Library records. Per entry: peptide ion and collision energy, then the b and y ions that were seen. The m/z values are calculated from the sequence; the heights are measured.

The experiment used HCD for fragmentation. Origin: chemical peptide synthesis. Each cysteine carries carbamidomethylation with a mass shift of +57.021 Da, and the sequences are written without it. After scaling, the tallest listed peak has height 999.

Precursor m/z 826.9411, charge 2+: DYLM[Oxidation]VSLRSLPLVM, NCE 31
150.06,170[y1] 249.13,390[y2] 279.10,380[b2]
362.21,20[y3] 392.18,390[b3] 459.26,599[y4]
497.75,130[b8^2] 539.22,200[b4] 541.27,200[b9^2]
597.81,40[b10^2] 638.29,30[b5] 646.34,160[b11^2]
725.32,30[b6] 815.48,80[y7] 928.56,50[y8]
994.50,60[b8] 1015.60,310[y9] 1081.53,180[b9]
1114.67,170[y10] 1194.62,999[b10] 1261.70,160[y11]
1404.76,270[b12] 1503.82,30[b13]

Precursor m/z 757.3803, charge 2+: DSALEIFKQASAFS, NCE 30
106.05,49[y1] 203.07,97[b2] 253.12,999[y2]
274.10,779[b3] 387.19,451[b4] 516.23,779[b5]
516.77,134[b9^2] 552.29,134[b10^2] 595.81,73[b11^2]
610.28,97[y6] 629.31,366[b6] 738.38,280[y7]
776.38,195[b7] 885.45,341[y8] 904.48,73[b8]
998.53,317[y9] 1032.54,158[b9] 1103.57,183[b10]
1127.57,207[y10] 1190.61,122[b11] 1240.66,73[y11]
1261.64,207[b12]

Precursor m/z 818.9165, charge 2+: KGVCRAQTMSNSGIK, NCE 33
147.11,705[y1] 260.20,235[y2] 317.22,529[y3]
404.25,353[y4] 516.76,118[b9^2] 518.29,176[y5]
560.27,176[b10^2] 605.33,353[y6] 660.81,294[b12^2]
689.32,999[b13^2] 736.37,176[y7] 745.86,823[b14^2]
754.87,470[y14^2] 800.42,235[b7] 1032.51,411[b9]
1119.54,235[b10] 1233.58,294[b11] 1377.64,411[b13]

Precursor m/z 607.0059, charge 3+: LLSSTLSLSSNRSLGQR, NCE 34
175.12,70[y1] 227.18,110[b2] 314.21,30[b3]
360.20,10[y3] 502.77,30[y9^2] 559.31,40[y10^2]
560.32,20[y5] 602.82,150[y11^2] 659.37,100[y12^2]
709.89,100[y13^2] 753.41,150[y14^2] 796.92,999[y15^2]
853.46,130[y16^2]

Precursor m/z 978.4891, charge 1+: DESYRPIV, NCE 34
231.17,50[y2] 245.08,200[b2] 328.22,539[y3]
332.11,330[b3] 484.32,90[y4] 495.17,30[b4]
647.39,70[y5] 651.27,999[b5] 734.42,509[y6]
748.33,30[b6] 861.41,120[b7] 863.46,999[y7]

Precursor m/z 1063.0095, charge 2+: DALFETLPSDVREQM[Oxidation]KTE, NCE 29
148.06,15[y1] 187.07,147[b2] 300.16,632[b3]
377.20,88[y3] 447.22,279[b4] 524.24,44[y4]
576.27,191[b5] 668.31,176[y11^2] 677.31,309[b6]
724.86,73[y12^2] 775.38,103[y13^2] 781.34,29[y6]
790.40,118[b7] 839.90,118[y14^2] 913.44,220[y15^2]
937.44,59[y7] 969.98,59[y16^2] 989.48,118[b17^2]
1005.50,73[y17^2] 1036.51,235[y8] 1188.58,29[b11]
1238.57,59[y10] 1335.62,999[y11] 1448.70,88[y12]
1549.75,59[y13]

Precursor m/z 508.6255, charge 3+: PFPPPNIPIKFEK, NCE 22
245.13,200[b2] 381.23,40[y6^2] 543.32,20[y9^2]
591.85,80[y10^2] 640.37,999[y11^2] 650.33,40[b6]
713.91,30[y12^2] 761.46,50[y6]

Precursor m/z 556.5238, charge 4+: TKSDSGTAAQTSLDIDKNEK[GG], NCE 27
230.15,210[b2] 261.16,370[y1] 339.16,60[b7^2]
374.68,210[b8^2] 390.20,100[y2] 410.20,180[b9^2]
430.73,100[y6^2] 432.21,50[b4] 474.23,100[b10^2]
488.24,120[y7^2] 504.24,150[y3] 516.26,80[y13^3]
524.75,120[b11^2] 544.78,270[y8^2] 576.26,190[b6]
588.30,320[y9^2] 632.34,230[y4] 638.82,789[y10^2]
677.31,490[b7] 682.32,130[b14^2] 702.85,370[y11^2]
738.37,320[y12^2] 738.86,360[b15^2] 747.36,480[y5]
748.35,999[b8] 773.89,160[y13^2] 819.38,270[b9]
860.45,250[y6] 947.44,120[b10] 975.47,529[y7]
1088.56,90[y8] 1175.59,160[y9] 1276.64,80[y10]